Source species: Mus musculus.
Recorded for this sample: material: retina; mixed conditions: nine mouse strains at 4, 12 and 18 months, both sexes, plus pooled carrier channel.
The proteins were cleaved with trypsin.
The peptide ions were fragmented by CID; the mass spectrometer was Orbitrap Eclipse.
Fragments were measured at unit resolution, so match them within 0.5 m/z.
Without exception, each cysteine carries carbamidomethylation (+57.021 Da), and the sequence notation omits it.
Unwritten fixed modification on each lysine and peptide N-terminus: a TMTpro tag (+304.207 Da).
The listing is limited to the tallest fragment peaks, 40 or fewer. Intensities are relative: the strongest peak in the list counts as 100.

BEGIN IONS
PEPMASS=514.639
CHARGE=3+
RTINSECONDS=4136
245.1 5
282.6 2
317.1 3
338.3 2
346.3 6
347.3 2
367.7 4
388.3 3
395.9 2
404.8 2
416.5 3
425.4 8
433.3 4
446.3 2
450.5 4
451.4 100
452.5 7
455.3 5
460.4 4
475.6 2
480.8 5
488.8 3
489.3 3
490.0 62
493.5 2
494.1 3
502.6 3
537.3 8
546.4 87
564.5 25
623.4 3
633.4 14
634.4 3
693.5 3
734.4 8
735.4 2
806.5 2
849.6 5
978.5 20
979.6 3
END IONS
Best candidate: QSITDELK
Conf.: 99%
Runners-up: n/a
Modified residues: only the fixed ones | Formula: C55[13C]14H118N12[15N]4O22 | Calculated mass: 1540.8958 Da | Cleavages seen: 5 of 7 | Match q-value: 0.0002 | Protein match: Sarcolemmal membrane-associated protein (Slmap, Q3URD3)
Assigned peaks: 404.8 (y4²⁺) | 425.4 (b5²⁺) | 451.4 (y1) | 452.5 (y1+i) | 455.3 (y5²⁺) | 490.0 (b6²⁺) | 546.4 (b7²⁺ or y2-H2O) | 564.5 (y2) | 633.4 (b3) | 634.4 (b3+i) | 693.5 (y3) | 734.4 (b4) | 735.4 (b4+i) | 849.6 (b5) | 978.5 (b6) | 979.6 (b6+i)